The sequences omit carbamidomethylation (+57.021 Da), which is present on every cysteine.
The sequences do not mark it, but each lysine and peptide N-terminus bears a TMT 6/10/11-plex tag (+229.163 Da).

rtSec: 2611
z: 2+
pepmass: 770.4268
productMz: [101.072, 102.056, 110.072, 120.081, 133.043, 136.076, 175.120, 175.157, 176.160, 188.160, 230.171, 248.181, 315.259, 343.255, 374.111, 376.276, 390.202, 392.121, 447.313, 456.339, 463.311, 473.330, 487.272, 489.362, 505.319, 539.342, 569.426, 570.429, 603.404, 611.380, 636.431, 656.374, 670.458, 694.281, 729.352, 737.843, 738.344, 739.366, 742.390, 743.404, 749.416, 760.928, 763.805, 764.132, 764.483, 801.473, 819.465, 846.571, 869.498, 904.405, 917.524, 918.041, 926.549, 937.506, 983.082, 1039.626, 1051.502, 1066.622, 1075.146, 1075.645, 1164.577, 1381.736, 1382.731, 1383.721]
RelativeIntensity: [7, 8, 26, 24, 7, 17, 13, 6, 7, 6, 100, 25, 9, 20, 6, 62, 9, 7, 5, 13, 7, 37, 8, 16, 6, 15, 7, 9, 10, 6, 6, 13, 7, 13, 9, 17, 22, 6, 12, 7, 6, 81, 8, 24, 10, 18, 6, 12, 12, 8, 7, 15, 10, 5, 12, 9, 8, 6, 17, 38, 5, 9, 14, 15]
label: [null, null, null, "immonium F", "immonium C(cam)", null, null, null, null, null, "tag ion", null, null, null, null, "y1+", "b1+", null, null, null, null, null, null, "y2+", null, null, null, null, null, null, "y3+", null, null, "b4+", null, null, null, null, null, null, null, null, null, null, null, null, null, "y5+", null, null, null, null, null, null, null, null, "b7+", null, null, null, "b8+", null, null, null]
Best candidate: CCGSPLFLK
Confidence: 99%
Next best: none found
Formula: C63[13C]8H116N14[15N]2O17S2
Precursor mass error: +2.3 ppm
Cleavages seen: 5 of 8
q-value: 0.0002
Protein: ATP-binding cassette sub-family A member 2 (Abca2, Q9ESR9)
Protein positions: 1201-1209
Protein's organism: Rattus norvegicus
Measured neutral mass: 1538.839 Da
Residues the ladder does not order: C2-S4, P5-L6

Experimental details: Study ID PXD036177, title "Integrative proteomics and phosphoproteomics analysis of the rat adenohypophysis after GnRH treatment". The specimen is from Rattus norvegicus. Conditions of this sample: material: adenohypophysis; multiplexed conditions: negative control and GnRH (gonadorelin) treated. Proteins were subjected to digestion with trypsin. Measured on Q Exactive HF (HCD).